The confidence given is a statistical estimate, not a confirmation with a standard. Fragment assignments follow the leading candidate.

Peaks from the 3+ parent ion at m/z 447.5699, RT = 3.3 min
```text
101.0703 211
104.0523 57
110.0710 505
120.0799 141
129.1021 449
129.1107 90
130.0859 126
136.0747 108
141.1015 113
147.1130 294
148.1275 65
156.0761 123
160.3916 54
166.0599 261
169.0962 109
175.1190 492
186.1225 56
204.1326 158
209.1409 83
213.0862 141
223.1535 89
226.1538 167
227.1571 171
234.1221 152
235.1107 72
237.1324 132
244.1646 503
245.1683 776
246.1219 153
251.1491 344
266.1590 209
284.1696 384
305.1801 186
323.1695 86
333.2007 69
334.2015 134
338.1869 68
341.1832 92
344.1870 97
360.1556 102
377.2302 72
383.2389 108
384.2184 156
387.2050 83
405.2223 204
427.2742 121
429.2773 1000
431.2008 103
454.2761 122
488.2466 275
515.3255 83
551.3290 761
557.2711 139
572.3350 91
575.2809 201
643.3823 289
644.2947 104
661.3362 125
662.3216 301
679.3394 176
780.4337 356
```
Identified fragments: immonium Q (101.07), immonium H (110.07), immonium F (120.08), y_1-18 (129.10), y_1-17 (130.09), y_1 (147.11), b_2 (226.15), y_2-18 (266.16), y_2 (284.17), b_3-18 (323.17), b_3 (341.18), int PDF (360.16), y_3 (383.24), int PAVH (405.22), y_4 (454.28), b_4 (488.25), y_5 (551.33), b_5-18 (557.27), b_5 (575.28), b_6-18 (644.29), b_6 (662.32)
Best match: KPDFSSQPAVHK
Confidence: 99%
Mods: none | Chemical formula: C60H93N17O18 | Calculated monoisotopic mass: 1339.6884 Da | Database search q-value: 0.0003 | Precursor neutral mass: 1339.688 Da

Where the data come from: Enzymatic digestion was performed using trypsin. Spectrometer: Orbitrap Fusion Lumos.